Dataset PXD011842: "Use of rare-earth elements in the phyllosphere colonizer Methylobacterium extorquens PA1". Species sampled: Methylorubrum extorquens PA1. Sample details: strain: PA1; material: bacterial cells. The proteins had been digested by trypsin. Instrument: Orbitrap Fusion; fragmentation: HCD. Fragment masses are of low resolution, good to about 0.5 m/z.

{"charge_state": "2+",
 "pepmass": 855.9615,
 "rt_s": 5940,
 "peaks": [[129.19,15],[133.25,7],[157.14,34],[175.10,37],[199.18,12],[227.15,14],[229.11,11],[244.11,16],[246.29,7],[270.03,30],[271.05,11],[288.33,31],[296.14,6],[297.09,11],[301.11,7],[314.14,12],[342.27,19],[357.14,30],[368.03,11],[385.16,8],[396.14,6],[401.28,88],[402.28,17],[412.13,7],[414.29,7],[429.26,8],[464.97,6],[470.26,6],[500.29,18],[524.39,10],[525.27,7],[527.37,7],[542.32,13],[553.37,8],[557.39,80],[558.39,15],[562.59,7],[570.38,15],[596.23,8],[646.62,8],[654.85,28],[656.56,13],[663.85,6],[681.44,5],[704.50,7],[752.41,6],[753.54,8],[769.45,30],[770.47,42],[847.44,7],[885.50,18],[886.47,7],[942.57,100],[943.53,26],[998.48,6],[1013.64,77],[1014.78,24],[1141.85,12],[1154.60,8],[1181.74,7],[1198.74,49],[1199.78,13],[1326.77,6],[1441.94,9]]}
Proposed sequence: [+43.0058]-LLDQGQAGDNVGVLLR (0.70)
Fragment assignments:
- 942.57: y9+
- 401.28: y3+
- 557.39: y5+
- 1013.64: y10+
- 1198.74: y12+
- 770.47: y7+
- 175.10: y1+
- 157.14: b1+
- 288.33: y2+
- 357.14: a3+
- 769.45: b7+
- 654.85: y13-H2O++
- 943.53: y9+ isotope
- 1014.78: y10+ isotope
- 500.29: y4+
- 885.50: y8+
- 402.28: y3+ isotope
- 129.19: a1+
- 558.39: y5+ isotope
- 570.38: b5+
- 1199.78: y12+ isotope
- 656.56: y6+
- 542.32: a5+
- 1141.85: y11+
- 1441.94: y14+
- 553.37: b5-NH3+
- 385.16: b3+
- 1154.60: b11+
- 753.54: y7-NH3+
- 886.47: y8+ isotope
- 1181.74: y12-NH3+
- 663.85: y13++
- 752.41: b7-NH3+
- 1326.77: y13+
- 681.44: b6-NH3+